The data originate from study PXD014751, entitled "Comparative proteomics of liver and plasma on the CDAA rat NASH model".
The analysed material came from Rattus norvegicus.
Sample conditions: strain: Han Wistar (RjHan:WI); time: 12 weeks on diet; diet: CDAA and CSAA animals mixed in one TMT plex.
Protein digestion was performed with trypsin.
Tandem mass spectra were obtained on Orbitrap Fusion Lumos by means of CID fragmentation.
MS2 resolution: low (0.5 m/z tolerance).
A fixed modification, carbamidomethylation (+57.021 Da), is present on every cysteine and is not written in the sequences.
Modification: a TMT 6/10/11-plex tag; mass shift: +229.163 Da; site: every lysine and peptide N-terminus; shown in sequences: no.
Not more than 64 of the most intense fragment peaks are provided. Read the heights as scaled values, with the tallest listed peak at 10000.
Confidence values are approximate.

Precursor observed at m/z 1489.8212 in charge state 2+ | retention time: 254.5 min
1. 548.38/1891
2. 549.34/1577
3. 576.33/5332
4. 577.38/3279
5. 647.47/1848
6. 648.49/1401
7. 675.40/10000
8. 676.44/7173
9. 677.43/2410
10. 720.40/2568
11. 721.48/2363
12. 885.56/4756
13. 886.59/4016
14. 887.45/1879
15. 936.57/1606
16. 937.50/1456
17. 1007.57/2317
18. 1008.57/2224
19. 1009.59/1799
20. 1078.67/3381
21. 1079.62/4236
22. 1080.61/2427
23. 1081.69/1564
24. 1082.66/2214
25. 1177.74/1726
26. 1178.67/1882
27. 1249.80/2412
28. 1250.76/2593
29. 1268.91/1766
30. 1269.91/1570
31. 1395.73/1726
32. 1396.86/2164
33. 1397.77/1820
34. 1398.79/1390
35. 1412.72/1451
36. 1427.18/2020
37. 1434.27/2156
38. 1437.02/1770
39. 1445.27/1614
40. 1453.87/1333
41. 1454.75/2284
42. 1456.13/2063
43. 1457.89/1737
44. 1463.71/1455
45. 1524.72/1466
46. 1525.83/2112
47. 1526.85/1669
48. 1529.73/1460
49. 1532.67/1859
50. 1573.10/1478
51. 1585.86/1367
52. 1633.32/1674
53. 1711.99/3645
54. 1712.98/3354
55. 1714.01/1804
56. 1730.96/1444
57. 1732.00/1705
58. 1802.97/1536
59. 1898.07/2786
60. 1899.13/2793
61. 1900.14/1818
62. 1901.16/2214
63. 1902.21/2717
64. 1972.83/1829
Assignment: AQFVPLPVSVSVEFAVAATDCIAK with an M+1 precursor
Match probability: 0.20
Also possible: AQ[Deamidated]FVPLPVSVSVEFAVAATDCIAK (confidence 0.10); anything else (confidence 0.70)
A deamidated peptide is hard to tell from a heavier isotope of the unmodified one.
Fragment annotation for the first candidate:
1. 548.38/1891 <a3>
2. 549.34/1577 <none>
3. 576.33/5332 <b3>
4. 577.38/3279 <none>
5. 647.47/1848 <a4>
6. 648.49/1401 <none>
7. 675.40/10000 <b4>
8. 676.44/7173 <none>
9. 677.43/2410 <none>
10. 720.40/2568 <y4>
11. 721.48/2363 <none>
12. 885.56/4756 <b6>
13. 886.59/4016 <none>
14. 887.45/1879 <none>
15. 936.57/1606 <y6>
16. 937.50/1456 <none>
17. 1007.57/2317 <y7>
18. 1008.57/2224 <none>
19. 1009.59/1799 <none>
20. 1078.67/3381 <y8>
21. 1079.62/4236 <none>
22. 1080.61/2427 <none>
23. 1081.69/1564 <b8>
24. 1082.66/2214 <none>
25. 1177.74/1726 <y9>
26. 1178.67/1882 <none>
27. 1249.80/2412 <b10-H2O>
28. 1250.76/2593 <b10-NH3>
29. 1268.91/1766 <none>
30. 1269.91/1570 <none>
31. 1395.73/1726 <y11>
32. 1396.86/2164 <none>
33. 1397.77/1820 <none>
34. 1398.79/1390 <none>
35. 1412.72/1451 <none>
36. 1427.18/2020 <none>
37. 1434.27/2156 <none>
38. 1437.02/1770 <none>
39. 1445.27/1614 <none>
40. 1453.87/1333 <b12>
41. 1454.75/2284 <none>
42. 1456.13/2063 <none>
43. 1457.89/1737 <none>
44. 1463.71/1455 <none>
45. 1524.72/1466 <y12>
46. 1525.83/2112 <none>
47. 1526.85/1669 <none>
48. 1529.73/1460 <none>
49. 1532.67/1859 <none>
50. 1573.10/1478 <none>
51. 1585.86/1367 <none>
52. 1633.32/1674 <none>
53. 1711.99/3645 <b14-H2O>
54. 1712.98/3354 <b14-H2O M+1>
55. 1714.01/1804 <none>
56. 1730.96/1444 <none>
57. 1732.00/1705 <none>
58. 1802.97/1536 <none>
59. 1898.07/2786 <none>
60. 1899.13/2793 <none>
61. 1900.14/1818 <none>
62. 1901.16/2214 <none>
63. 1902.21/2717 <none>
64. 1972.83/1829 <none>